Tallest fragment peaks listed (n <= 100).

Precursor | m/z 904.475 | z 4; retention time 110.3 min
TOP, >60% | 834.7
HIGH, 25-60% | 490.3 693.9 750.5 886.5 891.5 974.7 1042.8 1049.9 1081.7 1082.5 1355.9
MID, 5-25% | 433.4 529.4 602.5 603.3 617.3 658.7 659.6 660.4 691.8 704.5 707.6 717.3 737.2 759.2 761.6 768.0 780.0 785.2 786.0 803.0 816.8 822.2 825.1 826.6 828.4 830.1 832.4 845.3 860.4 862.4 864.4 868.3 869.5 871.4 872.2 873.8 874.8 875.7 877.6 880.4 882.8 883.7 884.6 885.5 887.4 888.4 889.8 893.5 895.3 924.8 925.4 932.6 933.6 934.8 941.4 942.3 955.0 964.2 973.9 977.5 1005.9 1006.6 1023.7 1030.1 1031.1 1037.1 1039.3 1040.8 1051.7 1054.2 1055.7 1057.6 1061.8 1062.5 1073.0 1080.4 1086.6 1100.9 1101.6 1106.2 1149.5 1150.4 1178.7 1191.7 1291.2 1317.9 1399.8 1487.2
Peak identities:
433.4,y2
490.3,y3
717.3,y5
834.7,y14²⁺
941.4,y16²⁺
1049.9,y18²⁺
1106.2,y19²⁺
828.4,b6
1057.6,b8
974.7,b16²⁺
1355.9,b23²⁺
1042.8,b27³⁺
925.4,b7-NH3 or b15²⁺
1149.5,y20²⁺ or b19²⁺
Peptide matches: {"[TMT6plex]-GQDGLQNDFLSISEDVPRPPDTVSTGK[Acetyl]GGK[TMT6plex]": "99%"}
Mods: a TMT 6/10/11-plex tag on the N-terminus, acetylation on K27 and a TMT 6/10/11-plex tag on K30; Calculated monoisotopic mass: 3613.8630 Da; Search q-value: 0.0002; From protein: Pseudouridylate synthase 7 homolog (PUS7, Q96PZ0); Location: 43-72; Observed mass: 3613.871 Da

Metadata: This sample is of Homo sapiens origin. Conditions of this sample: material: cells; health: high grade serous ovarian cancer; extract: acetyl-lysine peptide enrichment (acetylome); multiplexed conditions: cell line pairs (platinum-sensitive and resistant), carboplatin 8 h, 24 h or vehicle, plus bridge channel. The peptides result from digestion with trypsin. The measurements used Orbitrap Fusion as the mass spectrometer and CID for fragmentation. Fragment tolerance: 0.5 m/z.